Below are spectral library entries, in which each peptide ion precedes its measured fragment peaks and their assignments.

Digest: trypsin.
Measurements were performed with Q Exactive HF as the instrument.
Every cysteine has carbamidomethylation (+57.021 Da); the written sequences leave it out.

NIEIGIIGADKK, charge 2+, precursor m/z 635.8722
```text
88.040:2.7 "imm D",
102.055:5.3 "imm E",
110.071:2.1,
120.081:2.7,
129.102:14.3 "y1-18",
130.086:2.4 "y1-17",
136.076:5.8,
141.102:1.5,
147.113:4.3 "y1",
155.118:5.6,
173.129:2.7,
183.113:7.7,
200.139:100.0 "a2",
201.125:1.9,
211.107:2.8 "b2-17",
215.140:4.3 "internal IE-28",
228.134:53.1 "b2",
235.144:4.4,
243.134:4.2 "internal IE",
244.130:2.9 "internal DK",
275.208:13.5 "y2",
340.151:4.1 "b3-17",
357.177:38.8 "b3",
390.235:4.0 "y3",
413.241:2.9 "internal IEIG",
470.260:4.4 "b4",
513.304:3.9 "y10-18(2+)",
518.292:17.1 "y5",
522.310:4.8 "y10(2+)",
527.280:7.7 "b5",
578.849:1.6 "y11(2+)",
583.843:5.8,
631.378:16.0 "y6",
640.369:3.9 "b6",
744.465:5.0 "y7",
801.483:46.2 "y8",
914.567:30.0 "y9",
1025.591:8.6 "y10-18",
1026.609:3.2,
1043.610:45.5 "y10"
```
Posterior probability: 0.99

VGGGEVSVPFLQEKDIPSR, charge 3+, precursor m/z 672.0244
```text
157.097:15.3 "b2",
159.091:8.6,
175.119:10.7 "y1",
187.071:10.4 "internal GE",
191.118:25.5,
214.118:8.9 "b3",
216.098:7.4,
219.113:15.0,
228.134:8.8 "y4-17(2+)",
244.092:10.5 "internal GGE",
245.130:7.2 "internal PF",
286.139:5.9 "internal GEV",
290.132:7.5,
301.113:15.0 "internal GGGE",
355.161:7.1,
359.204:16.4 "y3",
372.189:11.0 "a5",
382.170:6.3 "b5-18",
400.184:12.9 "b5",
452.178:6.8,
456.232:9.9,
472.288:21.1 "y4",
543.304:7.8 "y9(2+)",
587.317:8.1 "y5",
665.362:100.0 "y11(2+)",
714.895:15.7 "y12(2+)",
715.405:16.7 "y6",
718.316:7.7,
758.414:26.1 "y13(2+)",
787.413:5.8,
807.945:16.9 "y14(2+)",
826.446:8.8 "y7-18",
844.453:8.8 "y7",
858.431:6.2,
904.390:28.2,
958.000:12.7 "y18(2+)",
972.509:15.3 "y8",
1003.456:6.4,
1085.594:7.0 "y9",
1329.716:49.3 "y11"
```
Posterior probability: 0.99

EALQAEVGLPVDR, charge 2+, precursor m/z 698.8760
```text
101.071:16.4 "imm Q",
110.071:9.4,
120.081:35.5,
129.102:30.5,
131.117:10.0,
136.076:22.2,
147.112:11.1,
173.093:12.8 "a2",
175.119:51.7 "y1",
183.076:11.7 "b2-18",
200.103:9.9 "internal QA",
201.087:54.6 "b2",
204.079:11.5,
232.074:9.2,
242.149:36.1 "internal LQ",
243.109:18.8,
268.166:12.1 "internal GLP",
296.160:23.0 "b3-18",
313.187:23.4 "internal ALQ",
314.169:13.9 "b3",
317.182:12.9,
424.219:17.0 "b4-18",
442.229:10.2 "b4",
479.259:12.3,
486.267:82.0 "y4",
495.255:14.8 "b5-18",
513.268:9.8 "b5",
533.287:16.7 "y10-18(2+)",
599.352:14.2 "y5",
656.372:100.0 "y6",
755.443:62.9 "y7",
823.396:21.5,
884.486:62.0 "y8",
936.475:10.7,
955.520:94.3 "y9",
1037.526:13.3,
1056.569:32.6,
1066.558:13.3 "y10-17",
1083.574:26.3 "y10",
1166.564:9.2
```
Posterior probability: 0.99

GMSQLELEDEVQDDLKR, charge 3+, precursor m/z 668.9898
```text
161.074:43.8 "a2",
175.119:30.3 "y1",
181.061:14.7,
189.070:29.7 "b2",
197.128:11.5,
201.124:13.4,
215.139:31.7 "internal LE-28",
216.098:100.0 "internal SQ",
243.134:29.0 "internal LE",
249.160:27.2,
277.154:12.3,
329.182:25.6 "internal SQL",
334.177:12.1,
359.029:15.1,
416.300:11.0 "y3",
430.229:14.4,
531.327:15.7 "y4",
559.275:14.2 "y9(2+)",
623.800:21.8 "y10(2+)",
636.844:16.8,
646.355:27.5 "y5",
680.342:43.7 "y11(2+)",
735.858:24.3 "y12-18(2+)",
744.862:39.1 "y12(2+)",
764.408:17.0,
774.411:55.1 "y6",
801.404:60.0 "y13(2+)",
835.443:37.8,
856.926:16.8 "y14-17(2+)",
873.479:28.8 "y7",
906.468:77.8,
908.952:26.5 "y15(2+)",
934.514:21.7,
1002.521:19.3 "y8",
1007.519:22.7,
1062.569:50.0,
1117.547:38.6 "y9",
1120.603:17.7,
1246.591:36.3 "y10",
1359.669:18.8 "y11"
```
Posterior probability: 0.99